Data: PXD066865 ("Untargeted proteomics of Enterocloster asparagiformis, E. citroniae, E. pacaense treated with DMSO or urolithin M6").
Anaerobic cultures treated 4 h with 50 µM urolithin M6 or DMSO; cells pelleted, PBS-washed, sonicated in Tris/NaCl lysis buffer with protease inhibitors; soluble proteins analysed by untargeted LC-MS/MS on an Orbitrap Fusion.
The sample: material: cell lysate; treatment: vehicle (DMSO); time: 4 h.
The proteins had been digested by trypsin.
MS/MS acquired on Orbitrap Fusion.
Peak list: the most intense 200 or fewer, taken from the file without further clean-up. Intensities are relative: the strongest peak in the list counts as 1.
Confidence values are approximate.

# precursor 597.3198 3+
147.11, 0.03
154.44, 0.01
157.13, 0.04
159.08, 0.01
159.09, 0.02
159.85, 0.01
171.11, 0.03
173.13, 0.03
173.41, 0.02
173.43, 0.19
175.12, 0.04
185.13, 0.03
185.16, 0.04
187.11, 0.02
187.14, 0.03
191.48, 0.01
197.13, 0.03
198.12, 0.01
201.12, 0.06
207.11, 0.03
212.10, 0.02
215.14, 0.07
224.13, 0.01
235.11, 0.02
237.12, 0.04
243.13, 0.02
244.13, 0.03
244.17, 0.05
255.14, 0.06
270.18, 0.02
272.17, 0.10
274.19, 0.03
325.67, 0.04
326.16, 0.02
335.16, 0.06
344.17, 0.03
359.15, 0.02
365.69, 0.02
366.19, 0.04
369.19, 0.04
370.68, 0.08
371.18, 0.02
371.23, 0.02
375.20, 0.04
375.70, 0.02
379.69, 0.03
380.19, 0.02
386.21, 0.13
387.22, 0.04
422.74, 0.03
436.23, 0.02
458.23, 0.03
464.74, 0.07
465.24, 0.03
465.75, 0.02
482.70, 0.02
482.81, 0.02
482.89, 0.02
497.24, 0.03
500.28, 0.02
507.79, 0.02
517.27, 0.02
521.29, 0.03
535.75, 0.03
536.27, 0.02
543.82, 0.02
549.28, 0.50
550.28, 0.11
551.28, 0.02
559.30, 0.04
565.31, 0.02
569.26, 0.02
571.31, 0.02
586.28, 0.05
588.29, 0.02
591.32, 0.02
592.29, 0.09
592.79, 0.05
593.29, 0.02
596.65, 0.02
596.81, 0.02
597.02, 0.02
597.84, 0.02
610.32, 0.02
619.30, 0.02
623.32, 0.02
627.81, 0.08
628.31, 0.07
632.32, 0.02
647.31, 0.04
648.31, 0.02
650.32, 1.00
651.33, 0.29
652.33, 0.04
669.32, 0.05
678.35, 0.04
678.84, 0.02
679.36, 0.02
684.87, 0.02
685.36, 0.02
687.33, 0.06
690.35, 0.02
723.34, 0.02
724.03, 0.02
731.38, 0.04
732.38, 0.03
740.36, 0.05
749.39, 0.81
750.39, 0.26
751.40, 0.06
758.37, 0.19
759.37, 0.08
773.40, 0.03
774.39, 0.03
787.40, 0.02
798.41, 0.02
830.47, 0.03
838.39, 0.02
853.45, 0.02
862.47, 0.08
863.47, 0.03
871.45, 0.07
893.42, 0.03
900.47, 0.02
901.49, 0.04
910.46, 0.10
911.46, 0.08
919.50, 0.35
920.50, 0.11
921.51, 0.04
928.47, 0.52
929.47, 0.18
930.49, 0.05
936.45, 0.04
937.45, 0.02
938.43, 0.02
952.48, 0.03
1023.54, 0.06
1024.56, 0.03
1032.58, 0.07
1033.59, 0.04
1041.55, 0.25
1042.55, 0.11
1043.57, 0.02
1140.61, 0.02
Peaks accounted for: 175.12 is y(1), 272.17 is y(2), 386.21 is y(3), 549.28 is y(4), 650.32 is y(5), 325.67 is y(5)^2, 749.39 is y(6), 375.20 is y(6)^2, 862.47 is y(7), 919.50 is y(8), 1032.58 is y(9), 586.28 is b(5), 687.33 is b(6), 344.17 is b(6)^2, 758.37 is b(7), 379.69 is b(7)^2, 871.45 is b(8), 436.23 is b(8)^2, 928.47 is b(9), 464.74 is b(9)^2, 1041.55 is b(10), 521.29 is b(10)^2, 1140.61 is b(11), 255.14 is y(2)-NH3, 369.19 is y(3)-NH3, 632.32 is y(5)-H2O, 731.38 is y(6)-H2O, 366.19 is y(6)-H2O^2, 422.74 is y(7)-H2O^2, 901.49 is y(8)-H2O, 507.79 is y(9)-H2O^2, 212.10 is b(2)-NH3, 569.26 is b(5)-NH3, 669.32 is b(6)-H2O, 335.16 is b(6)-H2O^2, 740.36 is b(7)-H2O, 370.68 is b(7)-H2O^2, 910.46 is b(9)-H2O, 1023.54 is b(10)-H2O, 900.47 is a(9), 591.32 is p-H2O^3, 157.13 is int(AL-CO), 171.11 is int(LG), 173.13 is int(VT-CO), 185.13 is int(AL), 201.12 is int(VT), 215.14 is int(LE-CO), 243.13 is int(LE), 244.13 is int(KD), 270.18 is int(GIV), 371.18 is b(7)-H2O^2 13C, 375.70 is y(6)^2 13C, 380.19 is b(7)^2 13C, 387.22 is y(3) 13C, 465.24 is b(9)^2 13C, 550.28 is y(4) 13C, 551.28 is y(4) 13C2, 651.33 is y(5) 13C, 652.33 is y(5) 13C2, 750.39 is y(6) 13C, 751.40 is y(6) 13C2, 759.37 is b(7) 13C, 863.47 is y(7) 13C, 911.46 is b(9)-H2O 13C, 920.50 is y(8) 13C, 921.51 is y(8) 13C2, 929.47 is b(9) 13C, 1033.59 is y(9) 13C, 1042.55 is b(10) 13C
Call: (carb)-GKDLETALGIVTYNPR
P(correct): 0.75